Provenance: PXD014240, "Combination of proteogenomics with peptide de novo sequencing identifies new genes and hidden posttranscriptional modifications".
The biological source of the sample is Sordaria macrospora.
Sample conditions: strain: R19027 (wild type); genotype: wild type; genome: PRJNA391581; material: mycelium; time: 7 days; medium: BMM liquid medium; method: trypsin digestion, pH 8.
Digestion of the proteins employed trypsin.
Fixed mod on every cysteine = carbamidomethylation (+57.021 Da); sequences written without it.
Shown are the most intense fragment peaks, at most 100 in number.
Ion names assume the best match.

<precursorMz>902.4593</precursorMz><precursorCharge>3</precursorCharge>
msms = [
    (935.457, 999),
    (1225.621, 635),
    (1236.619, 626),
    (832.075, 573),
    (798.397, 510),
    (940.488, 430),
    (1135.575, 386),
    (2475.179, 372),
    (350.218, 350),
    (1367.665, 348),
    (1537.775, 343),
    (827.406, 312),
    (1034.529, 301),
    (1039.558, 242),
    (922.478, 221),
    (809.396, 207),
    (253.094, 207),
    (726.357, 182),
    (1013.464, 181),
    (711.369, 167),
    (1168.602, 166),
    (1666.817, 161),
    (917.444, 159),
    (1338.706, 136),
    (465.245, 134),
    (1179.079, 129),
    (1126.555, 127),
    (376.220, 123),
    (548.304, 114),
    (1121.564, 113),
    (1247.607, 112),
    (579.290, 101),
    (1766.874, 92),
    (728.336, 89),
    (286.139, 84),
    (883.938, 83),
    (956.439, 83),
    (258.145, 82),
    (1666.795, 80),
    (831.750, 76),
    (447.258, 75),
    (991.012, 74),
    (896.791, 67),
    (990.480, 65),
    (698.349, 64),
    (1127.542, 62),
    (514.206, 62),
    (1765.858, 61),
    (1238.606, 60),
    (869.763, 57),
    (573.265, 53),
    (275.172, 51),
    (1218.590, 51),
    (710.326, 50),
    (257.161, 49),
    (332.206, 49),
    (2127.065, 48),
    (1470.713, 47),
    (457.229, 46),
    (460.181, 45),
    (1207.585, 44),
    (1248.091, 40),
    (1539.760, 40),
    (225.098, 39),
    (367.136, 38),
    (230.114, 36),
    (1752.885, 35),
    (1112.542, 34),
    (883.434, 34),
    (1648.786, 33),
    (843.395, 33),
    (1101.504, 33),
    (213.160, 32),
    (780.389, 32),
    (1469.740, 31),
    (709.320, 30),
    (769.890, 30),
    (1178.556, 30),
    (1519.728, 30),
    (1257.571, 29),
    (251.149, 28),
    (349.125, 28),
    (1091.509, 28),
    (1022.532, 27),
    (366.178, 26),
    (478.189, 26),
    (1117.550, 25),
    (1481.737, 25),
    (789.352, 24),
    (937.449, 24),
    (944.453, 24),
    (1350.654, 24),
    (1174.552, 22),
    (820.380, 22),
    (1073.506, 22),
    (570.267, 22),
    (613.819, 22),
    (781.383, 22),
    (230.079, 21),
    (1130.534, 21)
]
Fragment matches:
* 213.160 = b2
* 225.098 = HS internal
* 230.079 = DN internal
* 230.114 = TQ internal
* 251.149 = IH internal
* 253.094 = HD internal
* 257.161 = y2-H2O
* 258.145 = y2-NH3
* 275.172 = y2
* 286.139 = VEG internal
* 332.206 = b3-H2O
* 350.218 = b3
* 366.178 = IHD internal
* 367.136 = HDN internal
* 376.220 = y3
* 447.258 = y4
* 465.245 = b4
* 514.206 = HDNF internal
* 548.304 = y5
* 579.290 = b5
* 711.369 = y6
* 726.357 = b6
* 780.389 = y7-H2O
* 781.383 = y7-NH3
* 798.397 = y7
* 809.396 = b7-H2O
* 827.406 = b7
* 883.434 = y16²⁺
* 896.791 = precursor-NH3³⁺
* 917.444 = y8-H2O
* 922.478 = b8-H2O
* 935.457 = y8
* 940.488 = b8
* 1022.532 = b9-NH3
* 1034.529 = y9
* 1039.558 = b9
* 1112.542 = y20-NH3²⁺
* 1135.575 = y10
* 1168.602 = b10
* 1207.585 = b22-NH3²⁺
* 1225.621 = b11
* 1236.619 = y11
* 1238.606 = y22-NH3²⁺
* 1338.706 = b12
* 1367.665 = y12
* 1469.740 = b13
* 1537.775 = y14
* 1648.786 = y15-H2O
* 1666.817 = y15
* 1752.885 = b16-H2O
* 2127.065 = y19
* 2475.179 = y22-H2O
Ranked matches:
1. VIHDNFTIVEGLMTTVHSYTATQK - very strong, 99%
Chemical formula: C120H189N31O38S | Calculated monoisotopic mass: 2704.3531 Da | Error: +1.1 ppm | Share of listed intensity explained: 75% | From protein: Glyceraldehyde-3-phosphate dehydrogenase (GPD, Q8WZN0) | Protein positions: 162-185 | Species: Sordaria macrospora | Precursor neutral mass: 2704.356 Da | Residues whose order the peaks leave open: V1-I2, Q23-K24